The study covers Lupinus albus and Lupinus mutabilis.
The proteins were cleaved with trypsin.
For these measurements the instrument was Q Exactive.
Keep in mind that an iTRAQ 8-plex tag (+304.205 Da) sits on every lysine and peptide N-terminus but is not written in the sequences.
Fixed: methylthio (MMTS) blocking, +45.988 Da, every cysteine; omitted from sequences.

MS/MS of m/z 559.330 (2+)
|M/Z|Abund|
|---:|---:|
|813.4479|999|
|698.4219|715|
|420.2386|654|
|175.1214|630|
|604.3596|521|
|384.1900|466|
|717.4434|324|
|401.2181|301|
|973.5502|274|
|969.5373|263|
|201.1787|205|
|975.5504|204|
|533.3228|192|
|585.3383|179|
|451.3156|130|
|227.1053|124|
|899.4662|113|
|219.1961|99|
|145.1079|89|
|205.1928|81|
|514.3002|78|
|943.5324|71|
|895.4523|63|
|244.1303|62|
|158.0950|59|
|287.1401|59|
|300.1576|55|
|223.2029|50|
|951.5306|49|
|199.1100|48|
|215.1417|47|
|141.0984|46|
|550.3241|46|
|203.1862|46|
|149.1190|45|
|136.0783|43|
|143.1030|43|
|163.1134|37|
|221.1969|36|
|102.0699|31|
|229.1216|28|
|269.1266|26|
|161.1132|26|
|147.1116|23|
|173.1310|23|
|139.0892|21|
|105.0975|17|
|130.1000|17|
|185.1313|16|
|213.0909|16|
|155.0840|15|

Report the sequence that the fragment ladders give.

Precursor m/z 559.330 at 2+ works out to 1116.645 Da neutral mass.

Stepping through the y ions from the C-terminus, beginning from water plus a proton (19.018):
y1 175.1214: +156.1036 = R
y3 401.2181: +226.0967 = a gap that could be E + P
y4 514.3002: +113.0821 = L/I
y5 585.3383: +71.0381 = A
y6 698.4219: +113.0836 = L/I
Last y ion to whole peptide (MH+): 419.23 = D with the terminal +304.21

The b-ion series, read from the N-terminus, with a start of 1.007 (one proton):
b1 420.2386: +419.2313 = D with the terminal +304.21
b2 533.3228: +113.0842 = L/I
b3 604.3596: +71.0368 = A
b4 717.4434: +113.0838 = L/I
b6 943.5324: +226.0890 = a gap that could be E + P
Last b -> MH+ - H2O (whole peptide): 156.11 = R

So far the sequence reads DLAL[226.0890]R, with masses in place of the unread parts. Leu and Ile weigh the same, so both are written L.

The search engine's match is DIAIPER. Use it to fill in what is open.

226.0890 Da is PE, whose residues add up to 226.095.
Peptide mass: 1116.645 Da (calculated).

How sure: probable, 95%
Peak labels:
- y1-NH3+, 158.0950
- y1+, 175.1214
- y2-NH3+, 287.1401
- y3-NH3+, 384.1900
- y3+, 401.2181
- b1+, 420.2386
- y4+, 514.3002
- b2+, 533.3228
- parent-H2O++, 550.3241
- y5+, 585.3383
- b3+, 604.3596
- y6+, 698.4219
- b4+, 717.4434
- b6+, 943.5324